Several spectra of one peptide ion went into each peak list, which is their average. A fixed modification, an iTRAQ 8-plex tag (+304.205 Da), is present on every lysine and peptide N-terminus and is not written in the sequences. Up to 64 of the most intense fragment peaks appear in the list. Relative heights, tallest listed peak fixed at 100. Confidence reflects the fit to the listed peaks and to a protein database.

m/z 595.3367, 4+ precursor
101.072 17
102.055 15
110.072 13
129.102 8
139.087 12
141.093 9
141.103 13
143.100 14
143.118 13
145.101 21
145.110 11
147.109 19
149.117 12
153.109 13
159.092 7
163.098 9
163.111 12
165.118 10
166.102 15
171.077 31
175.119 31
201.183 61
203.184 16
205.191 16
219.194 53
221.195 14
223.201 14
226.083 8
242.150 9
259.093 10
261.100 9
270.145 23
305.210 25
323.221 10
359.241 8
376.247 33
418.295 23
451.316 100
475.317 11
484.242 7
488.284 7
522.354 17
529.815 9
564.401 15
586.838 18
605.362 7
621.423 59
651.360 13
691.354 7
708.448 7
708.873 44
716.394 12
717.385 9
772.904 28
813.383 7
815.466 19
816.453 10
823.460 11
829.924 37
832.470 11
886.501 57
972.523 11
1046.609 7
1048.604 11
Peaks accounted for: imm(Q) (101.072), imm(E) (102.055), cleaved tag (305.210), b1 (418.295), y1 (451.316), b7²⁺ (529.815), y2 (564.401), b8²⁺ (586.838), y3 (621.423), b9²⁺ (651.360), b10²⁺ (708.873), b11²⁺ (772.904), b12²⁺ (829.924)
Interpretation: LADLRGQNEDQNVGIK (prob. 0.99)
Theoretical neutral mass: 2377.3175 Da
Explained intensity: 34%
Bonds covered: 10 of 15
Organism: Escherichia coli

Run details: This one is from Escherichia coli. The spectra were recorded with HCD fragmentation.